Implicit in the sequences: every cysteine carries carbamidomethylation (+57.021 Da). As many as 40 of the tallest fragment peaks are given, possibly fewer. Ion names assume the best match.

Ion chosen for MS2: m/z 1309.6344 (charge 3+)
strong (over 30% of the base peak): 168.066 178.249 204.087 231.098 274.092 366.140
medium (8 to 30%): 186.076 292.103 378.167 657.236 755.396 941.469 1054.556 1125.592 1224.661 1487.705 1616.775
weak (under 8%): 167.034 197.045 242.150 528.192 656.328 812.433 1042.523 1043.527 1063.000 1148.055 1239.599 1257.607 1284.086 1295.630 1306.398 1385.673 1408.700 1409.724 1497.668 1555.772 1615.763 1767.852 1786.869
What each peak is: 231.098 y2 | 242.150 b2 | 378.167 y3 | 656.328 b6 | 755.396 b7 | 941.469 b8 | 1042.523 y9 | 1043.527 y9 isotope | 1054.556 b9 | 1125.592 b10 | 1224.661 b11 | 1487.705 y14 | 1615.763 y15 | 1616.775 y15 isotope | 1767.852 y17-H2O
Top hit: LQVGEEVWLAVNDYYDM[+15.9949]VGIQGSDSVFSGFLLFPD at M+1 (85%)
Molecular formula: C181H261N39O57S | Cleavages seen: 12 of 34 | Protein: Complement C1q subcomponent subunit C (C1QC, P02747) | Residues: 211-245 | Protein's organism: Homo sapiens | Observed mass: 3925.881 Da (M+1 peak) | Stretches of unproven order: L1-Q2, V3-E6, N12-I20, G22-V26, F27-L32, P34-D35

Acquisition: Sample: Homo sapiens. The peptides result from digestion with trypsin. Which instrument and fragmentation? Orbitrap Fusion Lumos and HCD.